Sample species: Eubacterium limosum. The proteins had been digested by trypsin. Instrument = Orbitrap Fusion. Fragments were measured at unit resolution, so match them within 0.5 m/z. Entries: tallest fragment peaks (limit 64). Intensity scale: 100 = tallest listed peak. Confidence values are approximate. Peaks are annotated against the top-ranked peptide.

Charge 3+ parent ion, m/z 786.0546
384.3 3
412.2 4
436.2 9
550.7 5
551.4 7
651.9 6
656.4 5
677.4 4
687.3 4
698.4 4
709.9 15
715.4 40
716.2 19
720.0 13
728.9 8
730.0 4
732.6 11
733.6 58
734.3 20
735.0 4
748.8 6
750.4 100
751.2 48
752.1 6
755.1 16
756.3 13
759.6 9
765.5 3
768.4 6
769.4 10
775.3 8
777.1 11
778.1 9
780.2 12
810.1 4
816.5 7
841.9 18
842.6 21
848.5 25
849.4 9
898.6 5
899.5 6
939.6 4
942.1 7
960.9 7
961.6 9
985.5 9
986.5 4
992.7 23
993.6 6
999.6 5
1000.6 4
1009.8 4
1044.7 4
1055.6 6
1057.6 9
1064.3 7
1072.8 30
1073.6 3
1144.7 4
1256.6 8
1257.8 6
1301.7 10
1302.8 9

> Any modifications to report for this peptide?
Yes, the peptide bears carbamidomethylation on C3.

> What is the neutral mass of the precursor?
That works out to 2355.142 Da: (m/z − 1.00728) × 3.

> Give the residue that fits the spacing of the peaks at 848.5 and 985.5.
Here the gap is 137.0, a match for histidine (H) with its residue mass of 137.1.

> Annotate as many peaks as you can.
{"y4": 436.2, "y8": 848.5, "y9": 985.5, "y13(2+)": 728.9, "y15(2+)": 841.9, "y16(2+)": 898.6, "y17(2+)": 942.1, "y18(2+)": 992.7, "y19(2+)": 1072.8, "y19(3+)": 715.4, "b11": 1256.6, "b13(2+)": 755.1, "b17(2+)": 960.9, "y13-H2O(2+)": 720.0, "p-H2O(3+)": 780.2, "y8 13C": 849.4, "y9 13C": 986.5, "b11 13C": 1257.8}

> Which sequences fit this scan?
{"IVC[+57.0215]TSLPEKLDDHPVTDSSSR": "confident, 99%"}